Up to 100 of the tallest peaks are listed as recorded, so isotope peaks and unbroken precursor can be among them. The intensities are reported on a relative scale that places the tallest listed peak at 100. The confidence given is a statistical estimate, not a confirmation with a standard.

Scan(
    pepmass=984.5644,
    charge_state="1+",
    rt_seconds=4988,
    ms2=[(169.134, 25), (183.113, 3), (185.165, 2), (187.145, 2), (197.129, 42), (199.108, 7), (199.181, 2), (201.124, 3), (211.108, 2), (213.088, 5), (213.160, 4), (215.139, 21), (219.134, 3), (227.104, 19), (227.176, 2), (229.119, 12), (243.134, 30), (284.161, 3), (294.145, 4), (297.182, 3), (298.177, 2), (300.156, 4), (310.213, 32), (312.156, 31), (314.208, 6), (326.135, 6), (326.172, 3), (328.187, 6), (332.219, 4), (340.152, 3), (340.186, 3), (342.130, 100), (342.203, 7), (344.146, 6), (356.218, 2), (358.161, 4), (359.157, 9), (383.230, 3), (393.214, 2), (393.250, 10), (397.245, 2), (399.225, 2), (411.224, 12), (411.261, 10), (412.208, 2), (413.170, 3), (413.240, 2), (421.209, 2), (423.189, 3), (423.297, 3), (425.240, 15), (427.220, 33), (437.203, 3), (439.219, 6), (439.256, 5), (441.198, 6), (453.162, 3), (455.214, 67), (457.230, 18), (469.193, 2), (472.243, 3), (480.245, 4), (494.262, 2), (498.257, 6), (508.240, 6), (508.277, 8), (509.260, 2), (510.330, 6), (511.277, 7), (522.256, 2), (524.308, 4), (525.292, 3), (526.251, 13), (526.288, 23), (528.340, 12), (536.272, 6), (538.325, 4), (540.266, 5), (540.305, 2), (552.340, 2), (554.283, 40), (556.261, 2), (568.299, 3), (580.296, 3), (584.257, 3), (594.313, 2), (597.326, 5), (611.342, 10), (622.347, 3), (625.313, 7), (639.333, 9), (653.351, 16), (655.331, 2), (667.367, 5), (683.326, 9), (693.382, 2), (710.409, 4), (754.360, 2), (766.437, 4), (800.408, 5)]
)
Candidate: IEVDPVLTV - 99%
Molecular formula: C45H77N9O15
Monoisotopic mass: 983.5539 Da
Mass error: +3.3 ppm
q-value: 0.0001
Protein match: Cytosolic 5'-nucleotidase 3A (NT5C3A, Q9H0P0)
Organism: Homo sapiens
Residues whose order the peaks leave open: I1-E2, T8-V9
Assigned peaks: y2-H2O at 201.124, a2 at 215.139, y2 at 219.134, b2 at 243.134, int PVL at 310.213, int VDP at 312.156, a3 at 314.208, int EVD-H2O at 326.135, y3 at 332.219, b3 at 342.203, int EVD at 344.146, int VDPV at 411.224, int PVLT at 411.261, int DPVL at 425.240, b4-H2O at 439.219, int EVDP at 441.198, b4 at 457.230, y5-H2O at 510.330, a5 at 526.288, y5 at 528.340, b5-H2O at 536.272, b5 at 554.283, b6 at 653.351, b7 at 766.437

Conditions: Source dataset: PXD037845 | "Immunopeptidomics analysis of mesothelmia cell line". The sample was taken from Homo sapiens. The peptides were analyzed without enzymatic digestion. The measurements were made on Orbitrap Fusion.